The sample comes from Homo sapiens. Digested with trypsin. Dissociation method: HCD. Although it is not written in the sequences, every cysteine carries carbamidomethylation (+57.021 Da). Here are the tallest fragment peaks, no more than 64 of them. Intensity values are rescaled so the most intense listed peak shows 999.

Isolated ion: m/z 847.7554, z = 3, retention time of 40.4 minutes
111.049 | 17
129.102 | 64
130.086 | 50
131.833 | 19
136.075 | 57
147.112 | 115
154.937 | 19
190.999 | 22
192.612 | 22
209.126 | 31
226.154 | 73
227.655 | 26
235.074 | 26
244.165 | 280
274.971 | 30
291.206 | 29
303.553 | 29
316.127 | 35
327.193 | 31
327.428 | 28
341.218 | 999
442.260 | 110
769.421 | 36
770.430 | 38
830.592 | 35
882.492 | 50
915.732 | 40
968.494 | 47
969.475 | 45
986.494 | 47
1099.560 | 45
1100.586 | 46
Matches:
* KGPQTVNSSSIYSM(+15.99)YLQQATPPK (good, 90%)
Mods: oxidation on M14; Chemical formula: C111H177N29O37S; Monoisotopic mass: 2540.2581 Da; Intensity explained: 80%; Source protein: Apoptosis-stimulating of p53 protein 1 (PPP1R13B, Q96KQ4); Residues: 569-591; Species: Homo sapiens; Order taken from the database: K1-S10, Y12-Y15, Q17-A19
Matched peaks:
mz,ion
147.112,y1
244.165,y2
341.218,y3
442.260,y4
769.421,y7
882.492,y8
986.494,b10
1099.560,b11
129.102,y1-H2O
130.086,y1-NH3
226.154,y2-H2O
968.494,b10-H2O
969.475,b10-NH3
235.074,internal SM(+15.99)
136.075,imm. Y